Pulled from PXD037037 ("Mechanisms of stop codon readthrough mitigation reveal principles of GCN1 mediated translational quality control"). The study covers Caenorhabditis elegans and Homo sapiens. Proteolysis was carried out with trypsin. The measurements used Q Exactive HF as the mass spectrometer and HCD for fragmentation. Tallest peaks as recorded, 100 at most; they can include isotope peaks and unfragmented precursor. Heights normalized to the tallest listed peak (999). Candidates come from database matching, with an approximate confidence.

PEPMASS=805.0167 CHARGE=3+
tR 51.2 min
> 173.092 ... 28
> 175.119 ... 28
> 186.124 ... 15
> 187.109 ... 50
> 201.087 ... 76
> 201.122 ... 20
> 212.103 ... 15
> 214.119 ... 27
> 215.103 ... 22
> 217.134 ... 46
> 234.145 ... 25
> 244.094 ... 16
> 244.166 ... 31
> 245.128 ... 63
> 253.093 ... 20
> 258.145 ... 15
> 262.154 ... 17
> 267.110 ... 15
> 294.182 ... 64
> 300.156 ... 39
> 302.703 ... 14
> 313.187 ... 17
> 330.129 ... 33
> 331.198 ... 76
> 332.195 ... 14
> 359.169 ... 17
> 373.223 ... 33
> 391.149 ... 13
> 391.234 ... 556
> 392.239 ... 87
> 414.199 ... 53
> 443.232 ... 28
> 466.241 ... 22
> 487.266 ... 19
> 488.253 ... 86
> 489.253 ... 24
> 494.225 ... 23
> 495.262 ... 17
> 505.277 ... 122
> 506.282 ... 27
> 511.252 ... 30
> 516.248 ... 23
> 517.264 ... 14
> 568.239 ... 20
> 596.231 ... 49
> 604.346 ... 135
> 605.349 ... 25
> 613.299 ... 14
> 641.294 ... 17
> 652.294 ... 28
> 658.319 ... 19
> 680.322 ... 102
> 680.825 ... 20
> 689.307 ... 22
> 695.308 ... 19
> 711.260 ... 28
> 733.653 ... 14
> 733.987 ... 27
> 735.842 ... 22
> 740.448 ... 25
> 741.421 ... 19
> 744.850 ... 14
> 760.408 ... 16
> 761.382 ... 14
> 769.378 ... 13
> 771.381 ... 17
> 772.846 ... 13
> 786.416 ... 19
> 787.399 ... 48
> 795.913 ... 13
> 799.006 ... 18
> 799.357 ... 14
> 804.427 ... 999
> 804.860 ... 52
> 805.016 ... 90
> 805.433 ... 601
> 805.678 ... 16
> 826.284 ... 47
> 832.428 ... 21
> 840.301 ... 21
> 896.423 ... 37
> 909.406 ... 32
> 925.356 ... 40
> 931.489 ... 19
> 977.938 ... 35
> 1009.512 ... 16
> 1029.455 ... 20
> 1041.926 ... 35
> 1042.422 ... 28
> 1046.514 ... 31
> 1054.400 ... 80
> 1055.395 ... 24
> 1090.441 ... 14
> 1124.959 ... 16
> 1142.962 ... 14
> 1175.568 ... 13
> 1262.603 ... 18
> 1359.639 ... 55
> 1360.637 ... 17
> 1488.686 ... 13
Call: DVDEHDDVEPSEDVERSEPSK (99%)
PTMs: none | Formula: C97H149N27O45 | Precursor mass error: +3.4 ppm | Backbone bonds with an ion: 15 of 20 | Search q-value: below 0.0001 | Protein: Uncharacterized protein (CELE_F17C11.11, Q9BI97) | Organism: Caenorhabditis elegans | Neutral mass: 2412.028 Da | Order not fixed by the main ion series: D1-V2, E15-E18, S20-K21
Marked peaks: 680.322 is y(12)++, 805.016 is p+++, 1054.400 is b(9)+, 331.198 is y(3)+, 1359.639 is y(12)+, 187.109 is a(2)+, 596.231 is b(5)+, 826.284 is b(7)+, 925.356 is b(8)+, 977.938 is y(17)++, 1041.926 is b(18)++, 330.129 is b(3)+, 909.406 is y(16)++, 1046.514 is y(9)+, 1042.422 is b(18)++ isotope, 711.260 is b(6)+, 733.987 is y(19)+++ isotope, 234.145 is y(2)+, 1055.395 is b(9)+ isotope, 466.241 is y(8)++, 215.103 is b(2)+, 735.842 is y(13)-H2O++, 832.428 is y(7)+, 568.239 is a(5)+, 680.825 is y(12)++ isotope, 695.308 is y(18)+++, 931.489 is y(8)+, 799.006 is p-H2O+++, 1262.603 is y(11)+, 1360.637 is y(12)+ isotope, 313.187 is y(3)-H2O+, 1124.959 is b(20)-H2O++, 733.653 is y(19)+++, 1090.441 is b(19)++, 744.850 is y(13)++, 1175.568 is y(10)+, 1488.686 is y(13)+